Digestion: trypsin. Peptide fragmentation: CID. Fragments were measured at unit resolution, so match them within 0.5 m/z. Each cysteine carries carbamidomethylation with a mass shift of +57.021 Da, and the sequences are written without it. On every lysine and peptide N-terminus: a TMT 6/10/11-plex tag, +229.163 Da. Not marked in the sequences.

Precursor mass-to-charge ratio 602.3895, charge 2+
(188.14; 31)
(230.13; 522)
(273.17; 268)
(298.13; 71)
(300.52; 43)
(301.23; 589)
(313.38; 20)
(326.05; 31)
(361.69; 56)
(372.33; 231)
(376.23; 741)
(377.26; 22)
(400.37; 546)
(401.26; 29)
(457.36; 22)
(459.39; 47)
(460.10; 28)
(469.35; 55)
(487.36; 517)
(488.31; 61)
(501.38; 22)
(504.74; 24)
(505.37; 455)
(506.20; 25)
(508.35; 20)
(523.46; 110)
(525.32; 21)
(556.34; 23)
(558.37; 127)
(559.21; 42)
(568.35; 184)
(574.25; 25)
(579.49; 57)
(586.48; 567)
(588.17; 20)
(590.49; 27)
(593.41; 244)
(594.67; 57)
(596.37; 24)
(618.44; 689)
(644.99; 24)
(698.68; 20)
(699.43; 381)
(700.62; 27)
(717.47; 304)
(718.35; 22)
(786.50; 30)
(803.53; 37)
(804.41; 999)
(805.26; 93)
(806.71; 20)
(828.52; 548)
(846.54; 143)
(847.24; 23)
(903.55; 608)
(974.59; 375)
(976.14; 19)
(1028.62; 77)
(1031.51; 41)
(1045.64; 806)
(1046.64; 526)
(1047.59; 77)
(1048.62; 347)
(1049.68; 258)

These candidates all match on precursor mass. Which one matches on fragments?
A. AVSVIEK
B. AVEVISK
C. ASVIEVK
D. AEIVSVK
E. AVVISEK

Pick A, AVSVIEK. b and y ions matched in the spectrum: 12 for A, 6 for B, 6 for C, 4 for D and 8 for E.

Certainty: very likely, 95%
Fragment ions:
273.17,a1
301.23,b1
372.33,a2
376.23,y1
377.26,y1 isotope
400.37,b2
401.26,b2 isotope
459.39,a3
469.35,b3-H2O
487.36,b3
505.37,y2
506.20,y2 isotope
558.37,a4
568.35,b4-H2O
586.48,b4
593.41,precursor-H2O++
618.44,y3
699.43,b5
700.62,b5 isotope
717.47,y4
718.35,y4 isotope
786.50,y5-H2O
804.41,y5
805.26,y5 isotope
828.52,b6
903.55,y6